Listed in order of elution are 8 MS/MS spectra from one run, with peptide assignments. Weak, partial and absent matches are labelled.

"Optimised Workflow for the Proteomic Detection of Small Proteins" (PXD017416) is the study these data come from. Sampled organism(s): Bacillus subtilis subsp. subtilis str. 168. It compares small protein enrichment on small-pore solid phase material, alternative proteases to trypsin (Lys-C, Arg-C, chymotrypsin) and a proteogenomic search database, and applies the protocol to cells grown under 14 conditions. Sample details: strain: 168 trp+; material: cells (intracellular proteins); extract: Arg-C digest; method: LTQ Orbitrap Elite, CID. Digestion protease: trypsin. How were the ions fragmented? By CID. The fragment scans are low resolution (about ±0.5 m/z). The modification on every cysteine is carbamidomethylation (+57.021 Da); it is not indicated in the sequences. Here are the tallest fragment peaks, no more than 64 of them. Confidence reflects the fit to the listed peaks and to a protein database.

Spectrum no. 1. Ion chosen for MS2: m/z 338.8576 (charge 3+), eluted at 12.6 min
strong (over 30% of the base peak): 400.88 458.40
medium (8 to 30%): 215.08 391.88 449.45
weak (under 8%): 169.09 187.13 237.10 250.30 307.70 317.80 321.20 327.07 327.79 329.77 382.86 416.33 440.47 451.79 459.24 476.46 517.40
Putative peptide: VDEGPTLKR
Certainty: 99%
Elemental formula: C43H75N13O15
Error: +0.4 ppm
Order not shown by the fragments: E3-T6, L7-R9
Assignments: a(2)+ at 187.13, b(2)+ at 215.08, y(7)-H2O++ at 391.88, y(7)++ at 400.88, y(3)+ at 416.33, y(8)-H2O++ at 449.45, y(8)++ at 458.40

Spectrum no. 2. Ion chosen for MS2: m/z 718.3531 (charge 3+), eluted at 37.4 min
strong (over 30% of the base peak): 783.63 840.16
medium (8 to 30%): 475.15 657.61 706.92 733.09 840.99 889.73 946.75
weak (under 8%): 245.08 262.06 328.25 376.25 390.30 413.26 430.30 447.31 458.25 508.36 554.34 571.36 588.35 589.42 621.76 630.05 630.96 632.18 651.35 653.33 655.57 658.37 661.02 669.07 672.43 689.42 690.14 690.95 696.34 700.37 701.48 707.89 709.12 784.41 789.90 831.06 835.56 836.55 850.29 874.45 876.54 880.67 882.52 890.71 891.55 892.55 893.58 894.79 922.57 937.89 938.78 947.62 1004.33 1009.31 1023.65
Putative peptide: FNNVLTSN[+0.9840]GAEITGTKDWGK
Certainty: 70%
Assignments: b(2)+ at 262.06, b(3)+ at 376.25, b(4)-NH3+ at 458.25, b(4)+ at 475.15, b(5)-NH3+ at 571.36, b(5)+ at 588.35, y(14)++ at 733.09, y(15)++ at 783.63, y(16)++ at 840.16, b(17)++ at 882.52, y(17)++ at 889.73, y(8)+ at 892.55, y(8)+ isotope at 893.58, y(18)++ at 946.75

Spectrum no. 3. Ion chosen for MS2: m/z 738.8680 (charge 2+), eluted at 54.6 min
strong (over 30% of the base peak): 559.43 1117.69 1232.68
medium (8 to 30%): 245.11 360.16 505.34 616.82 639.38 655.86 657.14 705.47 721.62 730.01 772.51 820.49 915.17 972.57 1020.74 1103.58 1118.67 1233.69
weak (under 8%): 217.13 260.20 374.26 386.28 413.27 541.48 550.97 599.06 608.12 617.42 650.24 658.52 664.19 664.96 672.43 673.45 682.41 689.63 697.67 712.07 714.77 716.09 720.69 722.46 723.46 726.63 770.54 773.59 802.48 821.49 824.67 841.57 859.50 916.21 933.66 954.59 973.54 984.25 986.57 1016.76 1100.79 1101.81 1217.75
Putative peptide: MLDPSIDSLMNKL
Certainty: 99%
Elemental formula: C63H109N15O21S2
Error: -10.1 ppm
Order not shown by the fragments: M1-L2, K12-L13
Assignments: a(2)+ at 217.13, b(2)+ at 245.11, y(2)+ at 260.20, b(3)+ at 360.16, y(3)+ at 374.26, y(4)+ at 505.34, y(10)++ at 559.43, y(11)++ at 616.82, b(6)-H2O+ at 639.38, y(6)+ at 705.47, precursor-H2O++ at 730.01, b(7)+ at 772.51, b(7)+ isotope at 773.59, y(7)-H2O+ at 802.48, y(7)+ at 820.49, y(7)+ isotope at 821.49, b(8)-H2O+ at 841.57, b(8)+ at 859.50, y(8)+ at 933.66, b(9)-H2O+ at 954.59, b(9)+ at 972.57, b(9)+ isotope at 973.54, y(9)+ at 1020.74, b(10)+ at 1103.58, y(10)+ at 1117.69, y(10)+ isotope at 1118.67, b(11)+ at 1217.75, y(11)+ at 1232.68, y(11)+ isotope at 1233.69

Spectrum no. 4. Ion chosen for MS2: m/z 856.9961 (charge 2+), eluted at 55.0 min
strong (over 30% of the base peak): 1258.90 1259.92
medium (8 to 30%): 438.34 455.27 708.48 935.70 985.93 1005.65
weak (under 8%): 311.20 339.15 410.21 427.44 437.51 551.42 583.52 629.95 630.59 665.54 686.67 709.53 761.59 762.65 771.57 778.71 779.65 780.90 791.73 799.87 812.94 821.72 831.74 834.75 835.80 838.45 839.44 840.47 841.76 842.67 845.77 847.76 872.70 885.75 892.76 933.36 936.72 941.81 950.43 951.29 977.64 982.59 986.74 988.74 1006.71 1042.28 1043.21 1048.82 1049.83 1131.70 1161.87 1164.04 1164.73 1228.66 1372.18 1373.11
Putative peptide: VGNALPLINIPVGTVVH
Certainty: 99%
Elemental formula: C79H133N21O21
Error: -12.2 ppm
Order not shown by the fragments: V1-L5, P11-H17
Assignments: a(5)+ at 427.44, b(5)-NH3+ at 438.34, y(4)+ or b(5)+ at 455.27, b(7)+ at 665.54, y(7)+ at 708.48, y(7)+ isotope at 709.53, b(8)-NH3+ at 761.59, b(8)-NH3+ isotope at 762.65, b(8)+ at 778.71, y(8)+ at 821.72, b(9)+ at 892.76, y(9)+ at 935.70, y(9)+ isotope at 936.72, b(10)-NH3+ at 988.74, b(10)+ at 1005.65, b(10)+ isotope at 1006.71, y(10)+ at 1048.82, y(10)+ isotope at 1049.83, y(11)+ at 1161.87, y(12)+ at 1258.90, y(12)+ isotope at 1259.92

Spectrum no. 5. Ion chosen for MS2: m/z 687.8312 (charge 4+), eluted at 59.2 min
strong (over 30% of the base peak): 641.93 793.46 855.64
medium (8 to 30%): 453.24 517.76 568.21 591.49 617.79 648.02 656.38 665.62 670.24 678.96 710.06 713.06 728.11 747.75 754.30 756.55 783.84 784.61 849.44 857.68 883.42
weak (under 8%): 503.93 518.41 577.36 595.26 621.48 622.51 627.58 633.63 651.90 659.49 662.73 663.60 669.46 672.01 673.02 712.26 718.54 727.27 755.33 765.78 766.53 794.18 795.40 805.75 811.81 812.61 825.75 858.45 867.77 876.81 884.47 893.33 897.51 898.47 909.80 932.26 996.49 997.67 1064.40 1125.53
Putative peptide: ALGEHLFEHFIEAKEIEWDMFR selected as M+1
Certainty: 99%
Elemental formula: C128H183N31O35S
Order not shown by the fragments: A1-E4, H5-L6, F7-E8, E12-K14, M20-R22
Assignments: y(3)+ at 453.24, b(9)++ at 517.76, y(4)+ at 568.21, b(10)++ at 591.49, y(14)+++ at 617.79, b(11)++ at 648.02, b(17)+++ at 665.62, y(16)+++ at 710.06, b(13)++ or y(17)+++ at 747.75, y(5)+ at 754.30, y(5)+ isotope at 755.33, y(12)++ at 783.84, y(18)+++ at 793.46, y(13)++ at 857.68, y(6)+ at 883.42, y(6)+ isotope at 884.47, b(8)+ at 897.51, b(8)+ isotope at 898.47, y(7)+ at 996.49, b(17)++ at 997.67, y(8)+ at 1125.53

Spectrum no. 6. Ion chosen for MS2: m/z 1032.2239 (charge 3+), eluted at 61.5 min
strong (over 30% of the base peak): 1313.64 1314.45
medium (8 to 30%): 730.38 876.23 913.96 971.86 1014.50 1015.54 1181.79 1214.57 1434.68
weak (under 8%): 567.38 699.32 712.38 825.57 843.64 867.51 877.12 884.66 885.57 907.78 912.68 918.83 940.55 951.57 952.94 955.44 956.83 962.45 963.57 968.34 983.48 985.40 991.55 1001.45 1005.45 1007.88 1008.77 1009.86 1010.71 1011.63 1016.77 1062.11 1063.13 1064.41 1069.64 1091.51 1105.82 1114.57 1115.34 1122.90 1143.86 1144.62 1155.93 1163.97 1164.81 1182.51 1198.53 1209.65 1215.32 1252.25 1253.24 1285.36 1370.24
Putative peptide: LLEIPSDVTVTLNDN[+0.9840]NTVAVKGPKGELTR
Certainty: 30%
Alternatives: LLEIPSDVTVTLNDNN[+0.9840]TVAVKGPKGELTR 30%; LLEIPSDVTVTLN[+0.9840]DNNTVAVKGPKGELTR 25%
These differ only in where the modification sits.
Assignments, assuming the first: b(8)+ at 867.51, y(25)+++ at 876.23, y(26)+++ at 913.96, y(19)++ at 1014.50, y(21)++ at 1114.57, y(25)++ at 1313.64, y(26)++ at 1370.24, y(27)++ at 1434.68

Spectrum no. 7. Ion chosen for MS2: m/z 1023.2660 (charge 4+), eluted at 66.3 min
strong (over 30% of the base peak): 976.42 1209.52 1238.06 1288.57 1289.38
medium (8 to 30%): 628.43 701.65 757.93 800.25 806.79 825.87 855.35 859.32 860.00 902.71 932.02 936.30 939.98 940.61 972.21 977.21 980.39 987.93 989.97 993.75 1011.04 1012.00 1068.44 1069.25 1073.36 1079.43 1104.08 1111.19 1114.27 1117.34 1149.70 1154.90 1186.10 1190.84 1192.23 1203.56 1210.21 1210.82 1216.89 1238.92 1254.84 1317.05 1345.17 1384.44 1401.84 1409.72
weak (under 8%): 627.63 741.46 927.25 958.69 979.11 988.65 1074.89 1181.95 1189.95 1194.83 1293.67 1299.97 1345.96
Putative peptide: AVEQAELNGLNDFLTGPNAIAFSTEDVVAPAKVLN[+0.9840]DFAK
Certainty: 80%
Alternatives: AVEQAELNGLNDFLTGPN[+0.9840]AIAFSTEDVVAPAKVLNDFAK 5%
Assignments, assuming the first: b(6)+ at 628.43, b(7)+ at 741.46, b(8)+ at 855.35, y(18)++ at 976.42, y(9)-H2O+ at 988.65, y(19)++ at 1012.00, y(20)++ at 1068.44, y(31)+++ at 1079.43, y(21)++ at 1104.08, y(23)++ at 1209.52, y(24)++ or b(24)++ at 1238.06, y(25)++ at 1288.57, y(26)++ at 1345.17, b(13)+ at 1401.84

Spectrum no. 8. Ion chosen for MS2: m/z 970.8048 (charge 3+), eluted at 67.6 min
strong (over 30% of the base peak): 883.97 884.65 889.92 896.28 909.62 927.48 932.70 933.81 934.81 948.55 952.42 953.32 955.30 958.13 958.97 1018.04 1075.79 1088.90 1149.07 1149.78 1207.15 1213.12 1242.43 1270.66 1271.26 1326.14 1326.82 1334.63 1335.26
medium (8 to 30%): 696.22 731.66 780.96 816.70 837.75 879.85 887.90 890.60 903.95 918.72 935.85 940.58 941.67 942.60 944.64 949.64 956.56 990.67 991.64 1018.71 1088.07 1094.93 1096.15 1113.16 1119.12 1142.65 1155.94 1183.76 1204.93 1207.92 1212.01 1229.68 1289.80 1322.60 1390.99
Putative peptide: IQQGWFDFDVIVATPDMMGEVGKIGR selected as M+1
Certainty: 70%
Alternatives: IQ[+0.9840]QGWFDFDVIVATPDMMGEVGKIGR 10%; IQQ[+0.9840]GWFDFDVIVATPDMMGEVGKIGR 5%
Deamidation and a 13C precursor both add about 1 Da.
Assignments, assuming the first: y(13)++ at 696.22, y(14)++ at 731.66, y(15)++ at 780.96, y(16)++ at 837.75, y(18)++ at 944.64, y(19)++ at 1018.04, y(20)++ at 1075.79, y(21)++ at 1149.07, y(22)++ at 1242.43, y(23)++ at 1270.66, y(12)+ at 1289.80, y(24)++ at 1334.63